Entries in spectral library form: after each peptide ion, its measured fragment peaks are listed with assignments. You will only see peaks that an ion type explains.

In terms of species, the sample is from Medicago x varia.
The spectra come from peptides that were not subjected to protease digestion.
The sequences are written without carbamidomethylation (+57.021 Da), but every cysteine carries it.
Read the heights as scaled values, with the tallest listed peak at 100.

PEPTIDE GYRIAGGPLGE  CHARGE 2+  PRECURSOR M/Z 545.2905
'675.357': 100.0 <b7>
'857.500': 63.3 <a9>
'148.060': 35.0 <y1>
'205.082': 34.9 <y2>
'136.075': 26.4 <Y immonium>
'130.050': 23.8 <y1-18>
'647.362': 23.3 <a7>
'187.071': 16.1 <y2-18>
'377.193': 16.0 <b3>
'183.149': 13.6 <internal PL-28>
'360.166': 8.3 <b3-17>
'618.336': 8.1 <b6>
'772.410': 7.0 <b8>
'914.522': 7.0 <a10>
'155.081': 6.1 <internal GP>
'193.097': 5.8 <a2>
'212.103': 5.7 <internal GGP>
'561.316': 5.3 <b5>
'533.321': 4.8 <a5>
'885.494': 4.7 <b9>
'462.284': 4.6 <a4>
'211.144': 4.4 <internal PL>
'221.092': 3.8 <b2>
'942.518': 3.6 <b10>
'490.278': 3.3 <b4>
'590.343': 3.1 <a6>
'268.165': 3.1 <internal GPL>
'127.087': 3.0 <internal GP-28>
Probability: 90%